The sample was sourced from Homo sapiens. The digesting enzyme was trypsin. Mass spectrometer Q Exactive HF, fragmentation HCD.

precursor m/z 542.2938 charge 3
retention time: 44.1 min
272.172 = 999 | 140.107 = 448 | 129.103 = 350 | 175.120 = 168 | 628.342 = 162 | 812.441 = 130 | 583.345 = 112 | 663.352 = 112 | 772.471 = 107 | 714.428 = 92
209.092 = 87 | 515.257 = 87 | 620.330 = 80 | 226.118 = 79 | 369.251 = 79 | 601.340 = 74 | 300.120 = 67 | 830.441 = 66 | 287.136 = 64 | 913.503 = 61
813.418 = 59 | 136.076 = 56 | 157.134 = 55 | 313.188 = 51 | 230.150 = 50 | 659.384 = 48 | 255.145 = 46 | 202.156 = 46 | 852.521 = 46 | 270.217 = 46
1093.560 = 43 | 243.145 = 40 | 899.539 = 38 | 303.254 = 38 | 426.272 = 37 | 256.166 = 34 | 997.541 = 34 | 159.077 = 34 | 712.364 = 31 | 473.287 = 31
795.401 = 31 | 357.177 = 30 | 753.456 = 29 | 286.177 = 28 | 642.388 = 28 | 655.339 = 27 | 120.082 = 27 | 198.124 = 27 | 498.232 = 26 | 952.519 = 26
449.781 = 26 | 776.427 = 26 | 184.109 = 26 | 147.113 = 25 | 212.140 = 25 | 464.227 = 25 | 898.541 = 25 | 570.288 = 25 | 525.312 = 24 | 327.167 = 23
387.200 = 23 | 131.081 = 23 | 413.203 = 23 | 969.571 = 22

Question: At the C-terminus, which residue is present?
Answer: The residue is arginine (R).

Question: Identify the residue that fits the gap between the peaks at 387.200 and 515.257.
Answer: The two peaks differ by 128.057; this matches glutamine (Q), residue mass 128.059.

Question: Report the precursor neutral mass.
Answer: 1623.860 Da = 3 × (m/z − 1.00728).

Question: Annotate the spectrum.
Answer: y2 = 272.172, y1 = 175.120, y5 = 628.342, y4 = 515.257, b2-17 = 226.118, internal-PSD = 300.120, y7 = 913.503, b8 = 813.418, internal-KPS = 313.188, y2-17 = 255.145, b2 = 243.145, internal-K[Propionyl]LQ = 426.272, b9 = 997.541, b7 = 712.364, b8-18 = 795.401, internal-LQD = 357.177, b6 = 655.339, y4-17 = 498.232, y8-18 = 952.519, y3 = 387.200, internal-PSDL = 413.203

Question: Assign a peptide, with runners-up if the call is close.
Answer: NKPSDLGTK[Propionyl]LQDPR
P(correct): 90%

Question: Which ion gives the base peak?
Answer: At m/z 272.172: y2, corresponding to the last 2 residues (PR), charge 1+.

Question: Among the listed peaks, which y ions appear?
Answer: y1, y2, y3, y4, y5 and y7.